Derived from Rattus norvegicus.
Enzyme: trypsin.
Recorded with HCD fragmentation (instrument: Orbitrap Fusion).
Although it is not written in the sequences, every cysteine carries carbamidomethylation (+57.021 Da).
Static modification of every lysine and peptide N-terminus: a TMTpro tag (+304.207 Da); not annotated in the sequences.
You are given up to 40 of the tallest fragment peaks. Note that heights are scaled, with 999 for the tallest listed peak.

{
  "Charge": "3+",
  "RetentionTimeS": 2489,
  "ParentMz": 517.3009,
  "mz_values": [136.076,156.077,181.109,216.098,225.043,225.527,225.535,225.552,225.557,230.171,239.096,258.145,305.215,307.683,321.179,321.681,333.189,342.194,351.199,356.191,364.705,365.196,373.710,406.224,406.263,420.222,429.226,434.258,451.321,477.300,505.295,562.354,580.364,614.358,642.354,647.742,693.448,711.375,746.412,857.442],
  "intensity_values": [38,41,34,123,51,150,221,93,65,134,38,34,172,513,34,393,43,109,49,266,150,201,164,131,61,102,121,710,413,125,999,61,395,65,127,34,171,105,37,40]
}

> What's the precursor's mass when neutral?
By the relation M = (m/z − 1.00728) × 3, M is 1548.881 Da.

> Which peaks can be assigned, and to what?
451.32,y1+
580.36,y2+
693.45,y3+
434.26,b1+
505.30,b2+
642.35,b3+
321.68,b3++
365.20,b4++
857.44,b5+
429.23,b5++
562.35,y2-H2O+
711.38,b4-H2O+
356.19,b4-H2O++
420.22,b5-H2O++
406.26,a1+
477.30,a2+
614.36,a3+
216.10,internal-SQ
305.22,cleaved tag

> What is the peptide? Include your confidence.
EAHSQIEK
Conf.: confident

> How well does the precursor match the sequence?
The theoretical value, m/z 517.2992, yields a relative error of +3.3 ppm.

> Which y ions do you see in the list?
y1, y2 and y3.

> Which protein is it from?
Basic helix-loop-helix ARNT-like protein 1 (Bmal1, Q9EPW1), residues 75 to 82; the same sequence is also encoded elsewhere (other genes: 1).